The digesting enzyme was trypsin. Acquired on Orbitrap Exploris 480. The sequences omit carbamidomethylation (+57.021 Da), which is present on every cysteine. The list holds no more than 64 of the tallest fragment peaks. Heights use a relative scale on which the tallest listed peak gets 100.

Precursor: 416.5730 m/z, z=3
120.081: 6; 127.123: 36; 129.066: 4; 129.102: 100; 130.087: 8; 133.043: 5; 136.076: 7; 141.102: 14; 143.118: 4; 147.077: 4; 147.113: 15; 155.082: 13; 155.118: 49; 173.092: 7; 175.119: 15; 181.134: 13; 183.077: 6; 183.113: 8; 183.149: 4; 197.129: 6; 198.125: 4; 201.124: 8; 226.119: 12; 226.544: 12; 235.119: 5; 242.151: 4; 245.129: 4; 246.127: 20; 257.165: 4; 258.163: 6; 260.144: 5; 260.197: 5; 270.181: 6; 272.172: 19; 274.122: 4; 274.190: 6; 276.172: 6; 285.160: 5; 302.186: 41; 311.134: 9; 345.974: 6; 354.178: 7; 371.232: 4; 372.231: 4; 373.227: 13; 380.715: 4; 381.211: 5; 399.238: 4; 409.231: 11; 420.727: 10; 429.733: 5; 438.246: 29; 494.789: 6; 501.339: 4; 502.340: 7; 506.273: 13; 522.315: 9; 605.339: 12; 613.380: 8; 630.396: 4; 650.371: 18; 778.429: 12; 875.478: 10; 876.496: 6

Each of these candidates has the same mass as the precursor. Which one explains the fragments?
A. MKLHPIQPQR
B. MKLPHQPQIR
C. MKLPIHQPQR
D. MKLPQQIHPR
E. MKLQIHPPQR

Selected: D, MKLPQQIHPR. How many b and y ions does each candidate match? 6 for A, 8 for B, 7 for C, 11 for D and 6 for E.

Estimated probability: 99%
Explained peaks: 175.119 y1, 260.144 b2, 272.172 y2, 354.178 internal-PQQ, 373.227 b3, 409.231 y3, 429.733 y7-NH3 2+, 438.246 y7 2+, 494.789 y8 2+, 522.315 y4, 650.371 y5, 778.429 y6, 875.478 y7